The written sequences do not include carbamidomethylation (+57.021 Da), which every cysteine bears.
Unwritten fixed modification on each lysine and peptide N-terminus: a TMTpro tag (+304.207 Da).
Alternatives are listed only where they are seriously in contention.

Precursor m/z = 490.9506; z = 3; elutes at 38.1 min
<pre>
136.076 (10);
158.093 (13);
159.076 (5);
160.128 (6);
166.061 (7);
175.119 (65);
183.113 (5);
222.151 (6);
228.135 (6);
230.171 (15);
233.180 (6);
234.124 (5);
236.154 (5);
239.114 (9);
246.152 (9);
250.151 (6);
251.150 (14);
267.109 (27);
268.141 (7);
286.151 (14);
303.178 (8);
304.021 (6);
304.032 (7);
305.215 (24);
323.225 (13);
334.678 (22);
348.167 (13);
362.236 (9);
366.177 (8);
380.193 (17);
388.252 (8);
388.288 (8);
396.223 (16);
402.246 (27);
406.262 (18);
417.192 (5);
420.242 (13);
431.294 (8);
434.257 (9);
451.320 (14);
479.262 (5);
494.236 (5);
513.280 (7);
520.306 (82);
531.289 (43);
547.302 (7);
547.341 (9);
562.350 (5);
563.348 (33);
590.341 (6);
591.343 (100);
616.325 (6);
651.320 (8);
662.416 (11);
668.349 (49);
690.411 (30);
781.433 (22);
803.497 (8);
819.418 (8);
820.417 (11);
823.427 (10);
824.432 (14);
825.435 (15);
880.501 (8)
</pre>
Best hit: TNAVIHEVQR, 0.99
Chemical formula: C57[13C]7H108N18[15N]2O19; Mass error: +1.7 ppm; Bonds covered: 9 of 9; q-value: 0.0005; Observed mass: 1469.830 Da; Termini: one end was not made by the enzyme; Stretches of unproven order: none
Peaks accounted for:
<pre>
136.076 (10) [unassigned];
158.093 (13) [y1-NH3];
159.076 (5) [unassigned];
160.128 (6) [unassigned];
166.061 (7) [unassigned];
175.119 (65) [y1];
183.113 (5) [unassigned];
222.151 (6) [unassigned];
228.135 (6) [int. VQ];
230.171 (15) [unassigned];
233.180 (6) [unassigned];
234.124 (5) [unassigned];
236.154 (5) [unassigned];
239.114 (9) [int. HE-CO];
246.152 (9) [unassigned];
250.151 (6) [unassigned];
251.150 (14) [int. IH];
267.109 (27) [int. HE];
268.141 (7) [unassigned];
286.151 (14) [y2-NH3];
303.178 (8) [y2];
304.021 (6) [unassigned];
304.032 (7) [unassigned];
305.215 (24) [whole tag];
323.225 (13) [unassigned];
334.678 (22) [y5++];
348.167 (13) [int. HEV-H2O];
362.236 (9) [unassigned];
366.177 (8) [int. HEV];
380.193 (17) [int. IHE];
388.252 (8) [unassigned];
388.288 (8) [unassigned];
396.223 (16) [unassigned];
402.246 (27) [y3];
406.262 (18) [b1];
417.192 (5) [unassigned];
420.242 (13) [unassigned];
431.294 (8) [unassigned];
434.257 (9) [unassigned];
451.320 (14) [unassigned];
479.262 (5) [int. VIHE];
494.236 (5) [int. HEVQ];
513.280 (7) [y4-H2O];
520.306 (82) [b2];
531.289 (43) [y4];
547.302 (7) [unassigned];
547.341 (9) [unassigned];
562.350 (5) [unassigned];
563.348 (33) [a3];
590.341 (6) [unassigned];
591.343 (100) [b3];
616.325 (6) [unassigned];
651.320 (8) [y5-NH3];
662.416 (11) [a4];
668.349 (49) [y5];
690.411 (30) [b4];
781.433 (22) [y6];
803.497 (8) [b5];
819.418 (8) [unassigned];
820.417 (11) [unassigned];
823.427 (10) [unassigned];
824.432 (14) [unassigned];
825.435 (15) [unassigned];
880.501 (8) [y7]
</pre>

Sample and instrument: In terms of species, the sample is from Rattus norvegicus. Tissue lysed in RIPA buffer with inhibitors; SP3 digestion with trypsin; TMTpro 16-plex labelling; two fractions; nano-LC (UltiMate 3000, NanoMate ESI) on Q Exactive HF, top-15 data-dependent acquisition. Recorded for this sample: strain: Wistar (RjHan:WI), male; material: liver; fraction: 1. Enzyme: trypsin. How were the spectra acquired? On Q Exactive HF, using HCD.